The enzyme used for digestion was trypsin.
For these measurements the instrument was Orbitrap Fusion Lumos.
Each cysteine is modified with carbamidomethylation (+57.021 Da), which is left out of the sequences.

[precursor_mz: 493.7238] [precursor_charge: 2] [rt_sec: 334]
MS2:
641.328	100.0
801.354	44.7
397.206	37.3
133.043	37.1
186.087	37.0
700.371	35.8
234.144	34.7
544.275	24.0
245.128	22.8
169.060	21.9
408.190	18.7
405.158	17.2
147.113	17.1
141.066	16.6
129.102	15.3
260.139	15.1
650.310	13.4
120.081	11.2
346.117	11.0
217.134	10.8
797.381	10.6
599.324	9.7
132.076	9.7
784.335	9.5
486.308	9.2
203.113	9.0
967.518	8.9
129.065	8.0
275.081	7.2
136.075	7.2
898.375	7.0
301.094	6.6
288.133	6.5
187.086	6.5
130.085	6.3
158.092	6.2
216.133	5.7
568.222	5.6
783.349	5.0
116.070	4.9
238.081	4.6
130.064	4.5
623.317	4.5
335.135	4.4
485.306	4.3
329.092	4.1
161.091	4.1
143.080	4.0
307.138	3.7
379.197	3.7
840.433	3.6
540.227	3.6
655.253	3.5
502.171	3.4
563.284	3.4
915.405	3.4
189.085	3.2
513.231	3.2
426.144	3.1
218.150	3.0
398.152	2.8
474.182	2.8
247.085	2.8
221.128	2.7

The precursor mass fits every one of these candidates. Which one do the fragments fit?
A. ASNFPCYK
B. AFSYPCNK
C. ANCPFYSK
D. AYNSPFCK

The answer is C, ANCPFYSK.

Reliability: confident
Peak assignments: 120.081 = F immonium, 129.102 = y1-H2O, 130.085 = y1-NH3, 133.043 = C(cam) immonium, 136.075 = Y immonium, 147.113 = y1, 158.092 = a2, 169.060 = b2-NH3, 186.087 = b2, 216.133 = y2-H2O, 217.134 = internal-PF-CO, 234.144 = y2, 245.128 = internal-PF, 247.085 = internal-NC-CO, 275.081 = internal-NC, 329.092 = b3-NH3, 346.117 = b3, 379.197 = y3-H2O, 397.206 = y3, 405.158 = internal-CPF, 408.190 = internal-PFY, 426.144 = b4-NH3, 544.275 = y4, 568.222 = internal-CPFY, 623.317 = y5-H2O, 641.328 = y5, 783.349 = y6-H2O, 784.335 = y6-NH3, 801.354 = y6, 898.375 = y7-NH3, 915.405 = y7